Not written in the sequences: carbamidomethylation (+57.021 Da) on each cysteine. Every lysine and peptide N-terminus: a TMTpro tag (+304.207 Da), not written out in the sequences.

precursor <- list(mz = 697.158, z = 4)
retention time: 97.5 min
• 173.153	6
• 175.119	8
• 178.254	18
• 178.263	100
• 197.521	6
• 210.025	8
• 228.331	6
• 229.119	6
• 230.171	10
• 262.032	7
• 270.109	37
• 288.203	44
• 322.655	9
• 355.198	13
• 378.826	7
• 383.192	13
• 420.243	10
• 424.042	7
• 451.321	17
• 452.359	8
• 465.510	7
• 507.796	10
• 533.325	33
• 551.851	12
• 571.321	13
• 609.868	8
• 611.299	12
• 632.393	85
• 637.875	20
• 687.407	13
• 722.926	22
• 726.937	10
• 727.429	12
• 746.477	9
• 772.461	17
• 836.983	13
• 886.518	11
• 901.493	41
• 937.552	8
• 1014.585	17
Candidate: DIVPGDIVEVAVGDKVPADIR
Certainty: weak, 50%
Other contenders: DIVPGDIVEVAVGDKVPADLR, weak, 50%
Neutral mass: 2784.603 Da
Identified fragments (first sequence): y1+ (175.119), internal-DI (229.119), internal-PGD (270.109), y2+ (288.203), internal-PGDI (383.192), b1+ (420.243), b2+ (533.325), y7++ (551.851), y5+ (571.321), b3+ (632.393), y9++ (637.875), y10++ (687.407), y11++ (722.926), y12++ (772.461), y13++ (836.983), y14++ (886.518), b6+ (901.493), b7+ (1014.585)

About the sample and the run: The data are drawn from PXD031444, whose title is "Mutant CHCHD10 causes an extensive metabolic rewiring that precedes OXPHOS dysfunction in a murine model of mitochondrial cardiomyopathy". Sample from Mus musculus. Sample conditions: material: heart. Digested with trypsin. Setup: Orbitrap Fusion Lumos, HCD.